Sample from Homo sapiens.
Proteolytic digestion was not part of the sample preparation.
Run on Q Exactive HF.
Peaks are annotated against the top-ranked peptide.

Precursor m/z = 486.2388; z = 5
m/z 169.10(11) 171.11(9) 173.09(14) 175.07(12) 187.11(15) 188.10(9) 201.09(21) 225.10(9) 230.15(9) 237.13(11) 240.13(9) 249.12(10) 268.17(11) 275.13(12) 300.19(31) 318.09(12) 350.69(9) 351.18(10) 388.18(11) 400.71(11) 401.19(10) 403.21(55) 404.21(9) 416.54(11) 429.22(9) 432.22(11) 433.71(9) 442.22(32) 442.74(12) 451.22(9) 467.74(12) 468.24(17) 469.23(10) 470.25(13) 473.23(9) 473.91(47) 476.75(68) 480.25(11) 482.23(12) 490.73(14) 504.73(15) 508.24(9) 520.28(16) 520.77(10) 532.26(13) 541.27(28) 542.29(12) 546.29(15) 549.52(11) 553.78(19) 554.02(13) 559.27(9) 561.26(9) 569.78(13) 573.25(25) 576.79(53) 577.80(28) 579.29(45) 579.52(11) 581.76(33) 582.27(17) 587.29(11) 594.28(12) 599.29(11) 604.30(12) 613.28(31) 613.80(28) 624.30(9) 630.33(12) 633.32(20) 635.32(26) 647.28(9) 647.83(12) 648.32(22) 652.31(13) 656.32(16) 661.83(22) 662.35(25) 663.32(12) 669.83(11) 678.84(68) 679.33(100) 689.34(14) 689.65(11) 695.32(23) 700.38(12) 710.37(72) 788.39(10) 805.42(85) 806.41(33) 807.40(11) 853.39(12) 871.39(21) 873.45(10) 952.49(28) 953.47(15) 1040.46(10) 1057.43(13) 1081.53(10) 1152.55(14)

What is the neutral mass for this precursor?
M = (m/z − 1.00728) × 5 = 2426.158 Da.

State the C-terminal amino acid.
Serine, i.e. S.

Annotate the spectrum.
171.11  int(GI)
173.09  int(AE-CO)
175.07  y2-H2O
188.10  a2
201.09  int(AE)
225.10  int(SH)
230.15  int(TK)
268.17  int(PGI)
275.13  int(HH)
388.18  b11+++
403.21  y8++
467.74  y9-H2O++
468.24  y9-NH3++
473.23  b4
473.91  y14+++
476.75  y9++
504.73  b9++
532.26  y10-H2O++
541.27  y10++
573.25  b11-NH3++
576.79  y11++
581.76  b11++
594.28  y17+++
604.30  y6-NH3
624.30  y12-H2O++
633.32  y12++
647.28  b6
652.31  y19+++
661.83  y13++
695.32  y20+++
710.37  y14++
788.39  y8-NH3
805.42  y8
806.41  y8 13C
853.39  b8-H2O
871.39  b8
952.49  y9
1081.53  y10
1152.55  y11

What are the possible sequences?
#1 NTKESSSHHPGIAEFPSRGKSSS [99%]

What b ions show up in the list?
b4, b6, b8, b9 and b11.

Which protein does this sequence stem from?
Fibrinogen alpha chain (FGA, P02671), residues 556 to 578.

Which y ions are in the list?
y8, y9, y10, y11, y12, y13, y14, y17, y19 and y20.

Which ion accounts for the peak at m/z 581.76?
m/z 581.76 represents b11++, namely the first 11 residues (NTKESSSHHPG), charge 2+.